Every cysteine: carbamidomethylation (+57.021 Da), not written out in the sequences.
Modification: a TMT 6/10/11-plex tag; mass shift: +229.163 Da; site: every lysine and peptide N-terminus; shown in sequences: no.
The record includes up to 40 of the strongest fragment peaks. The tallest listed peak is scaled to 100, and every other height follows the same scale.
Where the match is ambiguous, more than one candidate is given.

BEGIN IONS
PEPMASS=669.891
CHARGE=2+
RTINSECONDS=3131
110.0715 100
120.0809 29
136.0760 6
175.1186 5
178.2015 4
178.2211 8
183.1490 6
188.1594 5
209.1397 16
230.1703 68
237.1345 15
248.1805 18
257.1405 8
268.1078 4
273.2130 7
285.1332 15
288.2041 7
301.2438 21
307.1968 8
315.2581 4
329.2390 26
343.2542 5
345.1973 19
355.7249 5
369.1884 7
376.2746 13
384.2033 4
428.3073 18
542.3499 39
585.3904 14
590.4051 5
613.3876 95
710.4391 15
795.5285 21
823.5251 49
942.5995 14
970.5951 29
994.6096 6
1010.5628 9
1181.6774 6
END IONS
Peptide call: VVNAPIFHVN
Conf.: 99%
Modifications: only the fixed ones
Elemental formula: C60[13C]4H100N15[15N]O15
Theoretical neutral mass: 1337.7659 Da
Explained intensity: 80%
Backbone bonds with an ion: 7 of 9
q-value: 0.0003
Peptide ends: one end was not made by the enzyme
Assignments:
y3: 369.1884
b1: 329.2390
b2: 428.3073
b3: 542.3499
b4: 613.3876
b5: 710.4391
b6: 823.5251
b7: 970.5951
a1: 301.2438
a4: 585.3904
a6: 795.5285
a7: 942.5995
int HV-CO: 209.1397
int HV: 237.1345
int FH-CO: 257.1405
int FH: 285.1332
int FHV: 384.2033
Imm-H: 110.0715
Imm-F: 120.0809
intact tag: 230.1703

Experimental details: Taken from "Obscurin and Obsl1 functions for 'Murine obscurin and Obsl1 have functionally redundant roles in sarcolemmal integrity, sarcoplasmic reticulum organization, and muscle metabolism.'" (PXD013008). The analysed material came from Mus musculus. Recorded for this sample: run type: fraction series; material: soleus muscle. Digested with trypsin. Spectra from LTQ Orbitrap Elite, fragmentation method HCD.